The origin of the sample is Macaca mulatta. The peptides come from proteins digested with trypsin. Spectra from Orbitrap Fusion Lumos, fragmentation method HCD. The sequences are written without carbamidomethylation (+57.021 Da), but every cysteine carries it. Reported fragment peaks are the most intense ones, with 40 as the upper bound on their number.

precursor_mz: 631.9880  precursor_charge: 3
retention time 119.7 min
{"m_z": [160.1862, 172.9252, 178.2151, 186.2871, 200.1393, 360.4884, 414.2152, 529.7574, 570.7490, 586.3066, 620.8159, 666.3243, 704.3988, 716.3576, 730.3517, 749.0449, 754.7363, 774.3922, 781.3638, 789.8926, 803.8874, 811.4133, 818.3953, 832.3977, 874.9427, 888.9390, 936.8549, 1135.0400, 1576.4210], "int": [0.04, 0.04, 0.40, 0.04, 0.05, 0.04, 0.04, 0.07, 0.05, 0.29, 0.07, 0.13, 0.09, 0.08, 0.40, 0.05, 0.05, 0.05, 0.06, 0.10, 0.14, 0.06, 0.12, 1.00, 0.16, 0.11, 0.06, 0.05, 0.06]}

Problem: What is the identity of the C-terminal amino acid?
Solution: V = valine.

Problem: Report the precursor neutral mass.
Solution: With 1.00728 as the proton mass, (m/z − 1.00728) × 3 = 1892.942 Da.

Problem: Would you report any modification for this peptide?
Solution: No reportable modification.

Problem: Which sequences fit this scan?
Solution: RCRDPLPYICQFGIV - almost certain, 99%

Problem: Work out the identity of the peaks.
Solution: {"b9++": 586.3066, "b10++": 666.3243, "b11++": 730.3517, "b12++": 803.8874, "b13++": 832.3977, "b14++": 888.9390}

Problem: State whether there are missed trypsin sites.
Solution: Missed cleavages: 2; C-terminal to R1 and R3.

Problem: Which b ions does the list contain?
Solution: b9, b10, b11, b12, b13 and b14.

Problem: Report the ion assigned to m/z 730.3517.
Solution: At m/z 730.3517 the ion is b11++, which denotes the first 11 residues (RCRDPLPYICQ), charge 2+.